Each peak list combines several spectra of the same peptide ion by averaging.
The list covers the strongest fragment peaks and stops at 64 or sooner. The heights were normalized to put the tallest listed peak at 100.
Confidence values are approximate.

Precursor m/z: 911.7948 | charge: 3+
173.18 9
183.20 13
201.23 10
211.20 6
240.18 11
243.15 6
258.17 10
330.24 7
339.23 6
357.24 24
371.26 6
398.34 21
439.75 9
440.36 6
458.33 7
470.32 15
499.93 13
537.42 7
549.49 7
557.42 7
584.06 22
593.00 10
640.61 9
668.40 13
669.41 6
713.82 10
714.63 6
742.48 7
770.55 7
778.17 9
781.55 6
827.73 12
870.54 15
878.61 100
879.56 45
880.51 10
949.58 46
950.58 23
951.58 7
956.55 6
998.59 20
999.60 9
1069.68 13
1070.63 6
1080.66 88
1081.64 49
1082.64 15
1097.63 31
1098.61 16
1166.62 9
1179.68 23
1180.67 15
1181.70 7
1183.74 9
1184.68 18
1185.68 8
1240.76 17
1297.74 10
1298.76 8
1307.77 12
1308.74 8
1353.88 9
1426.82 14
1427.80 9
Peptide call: LDLRDEQQVSLEQVMAPIMQSFR
Certainty: 0.99
Modifications: none; Elemental formula: C117H193N33O38S2; Calculated monoisotopic mass: 2732.3626 Da; Backbone bonds with an ion: 14 of 22; Stretches of unproven order: L1-E6, Q20-R23
Assigned peaks: 878.61 is y7; 1080.66 is y9; 1081.64 is y9 M+1; 949.58 is y8; 879.56 is y7 M+1; 1097.63 is b9; 1179.68 is y10; 950.58 is y8 M+1; 998.59 is b8; 1184.68 is b10; 1098.61 is b9 M+1; 1180.67 is y10 M+1; 870.54 is b7; 1426.82 is b12; 499.93 is b8^2; 668.40 is y5; 1069.68 is a9; 827.73 is b14^2; 1307.77 is y11; 201.23 is a2; 593.00 is b10^2; 713.82 is b12^2; 1297.74 is b11; 1166.62 is b10-18; 1427.80 is b12 M+1; 640.61 is b11-18^2; 999.60 is b8 M+1; 439.75 is y7^2; 778.17 is b13^2; 1308.74 is y11 M+1; 1185.68 is b10 M+1; 1298.76 is b11 M+1; 742.48 is b6; 549.49 is b9^2; 537.42 is y4; 669.41 is y5 M+1; 781.55 is y6; 211.20 is b2-18

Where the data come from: Biological source: Zea mays. MS/MS fragmentation: HCD. MS2 resolution: low (0.5 m/z tolerance).